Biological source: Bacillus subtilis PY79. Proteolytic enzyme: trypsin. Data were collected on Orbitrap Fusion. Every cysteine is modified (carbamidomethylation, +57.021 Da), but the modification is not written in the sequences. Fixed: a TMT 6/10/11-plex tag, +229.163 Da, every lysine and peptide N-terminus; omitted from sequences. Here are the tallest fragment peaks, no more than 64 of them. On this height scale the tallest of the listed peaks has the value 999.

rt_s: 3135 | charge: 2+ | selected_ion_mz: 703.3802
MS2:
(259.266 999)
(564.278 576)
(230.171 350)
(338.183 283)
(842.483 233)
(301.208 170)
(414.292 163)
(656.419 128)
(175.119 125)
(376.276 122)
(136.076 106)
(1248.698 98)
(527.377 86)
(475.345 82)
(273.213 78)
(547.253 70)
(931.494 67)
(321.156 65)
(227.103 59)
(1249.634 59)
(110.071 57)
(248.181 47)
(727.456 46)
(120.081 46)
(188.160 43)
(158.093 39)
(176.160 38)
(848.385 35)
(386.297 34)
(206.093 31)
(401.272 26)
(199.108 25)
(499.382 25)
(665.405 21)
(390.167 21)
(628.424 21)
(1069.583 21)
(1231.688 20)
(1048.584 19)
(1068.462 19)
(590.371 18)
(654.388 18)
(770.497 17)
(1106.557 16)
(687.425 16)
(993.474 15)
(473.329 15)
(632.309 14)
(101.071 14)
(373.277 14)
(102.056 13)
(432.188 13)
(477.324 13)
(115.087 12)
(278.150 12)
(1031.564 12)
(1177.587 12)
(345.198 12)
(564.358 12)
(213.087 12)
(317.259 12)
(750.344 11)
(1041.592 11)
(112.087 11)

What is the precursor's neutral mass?
1404.746 Da, calculated as (m/z − 1.00728) × 2.

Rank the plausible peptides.
ALLEADPEYR [99%]

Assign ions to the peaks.
E immonium = 102.056; R-NH3 immonium = 112.087; Y immonium = 136.076; y(1)-NH3 = 158.093; y(1) = 175.119; PE-CO internal = 199.108; DP internal = 213.087; PE internal = 227.103; intact tag = 230.171; a(1) = 273.213; b(1) = 301.208; y(2)-NH3 = 321.156; y(2) = 338.183; a(2) = 386.297; PEY internal = 390.167; b(2) = 414.292; a(3) = 499.382; b(3) = 527.377; y(4)-NH3 = 547.253; y(4) = 564.278; a(4) = 628.424; b(4) = 656.419; b(5) = 727.456; y(6) = 750.344; b(6) = 842.483
Further peaks fit a co-eluting peptide: DASESEYGFQVTSTK (3+), giving y(1) = 376.276; y(2) = 477.324; y(3) = 564.358; b(4) = 632.309; y(4) = 665.405; b(6) = 848.385